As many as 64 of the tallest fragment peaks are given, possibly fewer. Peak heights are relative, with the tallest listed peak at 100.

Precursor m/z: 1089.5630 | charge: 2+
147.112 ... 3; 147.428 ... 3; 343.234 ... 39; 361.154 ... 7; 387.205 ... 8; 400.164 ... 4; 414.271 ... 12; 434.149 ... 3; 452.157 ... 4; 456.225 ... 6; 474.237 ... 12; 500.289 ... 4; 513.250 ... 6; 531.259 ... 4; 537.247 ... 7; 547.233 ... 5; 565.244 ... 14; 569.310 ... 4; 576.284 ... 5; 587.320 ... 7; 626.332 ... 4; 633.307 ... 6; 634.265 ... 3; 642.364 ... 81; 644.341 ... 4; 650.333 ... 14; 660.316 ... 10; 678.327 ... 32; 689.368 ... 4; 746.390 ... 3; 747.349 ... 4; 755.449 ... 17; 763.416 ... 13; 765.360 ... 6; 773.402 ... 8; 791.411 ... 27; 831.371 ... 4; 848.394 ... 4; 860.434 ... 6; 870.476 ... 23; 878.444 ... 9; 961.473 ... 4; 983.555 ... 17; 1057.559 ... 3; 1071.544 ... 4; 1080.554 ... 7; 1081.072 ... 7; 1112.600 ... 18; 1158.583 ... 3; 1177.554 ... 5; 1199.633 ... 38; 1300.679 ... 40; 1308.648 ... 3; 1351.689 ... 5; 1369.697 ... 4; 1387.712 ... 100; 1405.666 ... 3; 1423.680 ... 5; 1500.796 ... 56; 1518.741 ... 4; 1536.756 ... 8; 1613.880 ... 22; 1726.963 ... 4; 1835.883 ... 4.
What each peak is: y1 147.112, y3 343.234, y4 414.271, y6 642.364, y7 755.449, y8 870.476, y9 983.555, y10 1112.600, y11 1199.633, y12 1300.679, y13 1387.712, y14 1500.796, y15 1613.880, y16 1726.963, b4 452.157, b5 565.244, b6 678.327, b7 791.411, b8 878.444, b12 1308.648, b13 1423.680, b14 1536.756, b17 1835.883, y13-H2O 1369.697, b4-H2O 434.149, b5-H2O 547.233, b6-H2O 660.316, b7-H2O 773.402, b8-H2O 860.434, b9-H2O 961.473, b11-H2O 1177.554, b13-H2O 1405.666, b14-H2O 1518.741, a5 537.247, a6 650.333, a7 763.416, precursor-H2O++ 1080.554, SC(cam)L internal 361.154, C(cam)LL internal 387.205, SC(cam)LL internal 474.237, C(cam)LLL internal 500.289
Match: GFSC(cam)LLLSTSEIDLPMAPVK (99%)
Calculated monoisotopic mass: 2177.1112 Da; Precursor error: +0.1 ppm; Explained intensity: 87%; Precursor neutral mass: 2177.111 Da; Stretches of unproven order: G1-C4, P15-M16, P18-V19

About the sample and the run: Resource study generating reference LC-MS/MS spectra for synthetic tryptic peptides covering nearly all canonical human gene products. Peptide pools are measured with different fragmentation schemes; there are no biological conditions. Experimental condition: run type: standard. Fragmentation mode: HCD. Sample: chemically synthesised peptides.